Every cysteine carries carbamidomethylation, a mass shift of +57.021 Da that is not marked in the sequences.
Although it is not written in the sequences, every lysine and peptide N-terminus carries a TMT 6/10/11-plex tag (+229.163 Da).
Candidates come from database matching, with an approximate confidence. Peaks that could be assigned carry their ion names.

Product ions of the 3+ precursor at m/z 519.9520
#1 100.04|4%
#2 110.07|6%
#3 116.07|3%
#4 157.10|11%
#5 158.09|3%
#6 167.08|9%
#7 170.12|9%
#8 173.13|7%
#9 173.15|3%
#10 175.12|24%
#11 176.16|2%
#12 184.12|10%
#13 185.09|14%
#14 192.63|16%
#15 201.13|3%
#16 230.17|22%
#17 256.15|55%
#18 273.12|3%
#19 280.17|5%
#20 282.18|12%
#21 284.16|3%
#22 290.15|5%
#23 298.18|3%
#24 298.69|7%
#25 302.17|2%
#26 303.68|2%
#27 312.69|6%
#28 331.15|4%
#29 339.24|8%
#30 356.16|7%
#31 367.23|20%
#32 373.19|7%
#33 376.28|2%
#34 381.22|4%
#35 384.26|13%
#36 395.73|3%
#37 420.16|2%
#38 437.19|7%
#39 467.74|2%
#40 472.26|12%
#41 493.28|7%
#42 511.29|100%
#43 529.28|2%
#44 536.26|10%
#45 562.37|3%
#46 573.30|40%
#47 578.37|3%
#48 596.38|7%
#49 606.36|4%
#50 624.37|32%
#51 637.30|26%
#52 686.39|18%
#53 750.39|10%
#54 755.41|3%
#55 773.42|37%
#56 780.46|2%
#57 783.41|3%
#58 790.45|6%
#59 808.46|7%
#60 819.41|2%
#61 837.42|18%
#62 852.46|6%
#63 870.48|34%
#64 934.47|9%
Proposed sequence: unknown

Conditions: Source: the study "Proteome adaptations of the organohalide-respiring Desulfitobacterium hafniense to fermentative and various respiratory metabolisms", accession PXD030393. The sample derives from Desulfitobacterium hafniense DCB-2. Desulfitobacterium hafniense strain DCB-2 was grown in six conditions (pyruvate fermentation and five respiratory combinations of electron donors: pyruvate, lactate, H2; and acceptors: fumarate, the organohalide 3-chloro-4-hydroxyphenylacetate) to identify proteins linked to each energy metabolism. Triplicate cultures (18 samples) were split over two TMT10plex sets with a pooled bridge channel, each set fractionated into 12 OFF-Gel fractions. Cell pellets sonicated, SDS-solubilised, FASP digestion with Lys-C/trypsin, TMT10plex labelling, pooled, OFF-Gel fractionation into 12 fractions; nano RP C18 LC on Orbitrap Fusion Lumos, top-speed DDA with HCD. Sample details: strain: DCB-2; material: cells; extract: OFF-Gel peptide fraction; fraction: 09. Cleaved with trypsin. Fragmentation by HCD; spectra measured on Orbitrap Fusion Lumos.